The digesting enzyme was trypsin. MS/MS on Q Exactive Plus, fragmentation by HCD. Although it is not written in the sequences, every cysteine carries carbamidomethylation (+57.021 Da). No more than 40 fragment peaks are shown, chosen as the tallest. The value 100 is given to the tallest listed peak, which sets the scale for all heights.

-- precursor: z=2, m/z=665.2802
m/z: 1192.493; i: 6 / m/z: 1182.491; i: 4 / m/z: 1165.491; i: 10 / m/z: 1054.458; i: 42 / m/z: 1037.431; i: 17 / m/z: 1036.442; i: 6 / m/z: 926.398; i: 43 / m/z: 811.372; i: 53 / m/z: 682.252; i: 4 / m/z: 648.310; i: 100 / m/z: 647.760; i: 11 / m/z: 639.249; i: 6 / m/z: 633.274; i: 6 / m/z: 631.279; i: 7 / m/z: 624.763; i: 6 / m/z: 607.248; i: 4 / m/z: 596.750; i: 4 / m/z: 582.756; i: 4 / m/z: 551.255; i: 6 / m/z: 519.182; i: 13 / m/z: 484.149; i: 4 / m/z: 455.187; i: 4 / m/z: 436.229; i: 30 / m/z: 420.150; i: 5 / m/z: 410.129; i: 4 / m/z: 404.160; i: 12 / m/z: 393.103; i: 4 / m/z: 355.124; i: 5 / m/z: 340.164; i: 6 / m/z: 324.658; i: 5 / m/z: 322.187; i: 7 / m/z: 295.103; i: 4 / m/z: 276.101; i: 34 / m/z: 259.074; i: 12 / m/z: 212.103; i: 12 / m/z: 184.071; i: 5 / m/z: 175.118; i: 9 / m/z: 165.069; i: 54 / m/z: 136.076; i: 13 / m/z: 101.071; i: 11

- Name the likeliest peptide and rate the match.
  M[Oxidation]QQDYPDNFR
P(correct): 99%

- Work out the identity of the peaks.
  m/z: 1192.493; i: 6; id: ? / m/z: 1182.491; i: 4; id: ? / m/z: 1165.491; i: 10; id: y9-17 / m/z: 1054.458; i: 42; id: y8 / m/z: 1037.431; i: 17; id: y8-17 / m/z: 1036.442; i: 6; id: y8-18 / m/z: 926.398; i: 43; id: y7 / m/z: 811.372; i: 53; id: y6 / m/z: 682.252; i: 4; id: b5 / m/z: 648.310; i: 100; id: y5 / m/z: 647.760; i: 11; id: ? / m/z: 639.249; i: 6; id: ? / m/z: 633.274; i: 6; id: ? / m/z: 631.279; i: 7; id: y5-17 / m/z: 624.763; i: 6; id: ? / m/z: 607.248; i: 4; id: ? / m/z: 596.750; i: 4; id: ? / m/z: 582.756; i: 4; id: y9-18(2+) / m/z: 551.255; i: 6; id: y4 / m/z: 519.182; i: 13; id: b4 / m/z: 484.149; i: 4; id: ? / m/z: 455.187; i: 4; id: y7-17(2+) / m/z: 436.229; i: 30; id: y3 / m/z: 420.150; i: 5; id: ? / m/z: 410.129; i: 4; id: ? / m/z: 404.160; i: 12; id: b3 / m/z: 393.103; i: 4; id: ? / m/z: 355.124; i: 5; id: ? / m/z: 340.164; i: 6; id: b3-64 / m/z: 324.658; i: 5; id: y5(2+) / m/z: 322.187; i: 7; id: y2 / m/z: 295.103; i: 4; id: ? / m/z: 276.101; i: 34; id: b2 / m/z: 259.074; i: 12; id: b2-17 / m/z: 212.103; i: 12; id: b2-64 / m/z: 184.071; i: 5; id: ? / m/z: 175.118; i: 9; id: y1 / m/z: 165.069; i: 54; id: ? / m/z: 136.076; i: 13; id: imm(Y) / m/z: 101.071; i: 11; id: imm(Q)

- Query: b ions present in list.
  b2, b3, b4 and b5.

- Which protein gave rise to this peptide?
  Ferredoxin--NADP reductase, chloroplastic (AXG93_3612s1120, A0A176WBD1), residues 278 to 287.

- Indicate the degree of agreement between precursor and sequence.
  The deviation from the calculated m/z of 665.2801 is +0.2 ppm.

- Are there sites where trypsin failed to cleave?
  Count: 0.